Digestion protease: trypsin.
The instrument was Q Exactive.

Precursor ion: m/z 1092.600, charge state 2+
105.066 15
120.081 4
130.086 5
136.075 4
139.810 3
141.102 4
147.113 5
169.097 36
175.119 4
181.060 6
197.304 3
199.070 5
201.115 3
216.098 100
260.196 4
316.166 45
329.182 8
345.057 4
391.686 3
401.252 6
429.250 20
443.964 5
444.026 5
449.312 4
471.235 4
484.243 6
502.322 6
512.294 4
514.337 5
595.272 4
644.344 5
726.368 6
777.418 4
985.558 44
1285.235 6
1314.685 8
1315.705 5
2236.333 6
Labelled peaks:
m/z 120.081: imm. F
m/z 130.086: y_1-NH3
m/z 141.102: PA-CO internal
m/z 147.113: y_1
m/z 169.097: PA internal
m/z 199.070: b_2-NH3
m/z 216.098: b_2
m/z 260.196: y_2
m/z 316.166: PAF internal
m/z 329.182: b_3
m/z 429.250: IPAF internal
m/z 484.243: PGTID internal
m/z 502.322: y_4
m/z 644.344: b_6
m/z 985.558: y_9
m/z 1314.685: y_12
Putative IDs:
1. SQIPAFLLTNNPGTIDEIIK 90%
PTMs: none | Share of listed intensity explained: 74% | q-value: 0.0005 | Measured neutral mass: 2183.185 Da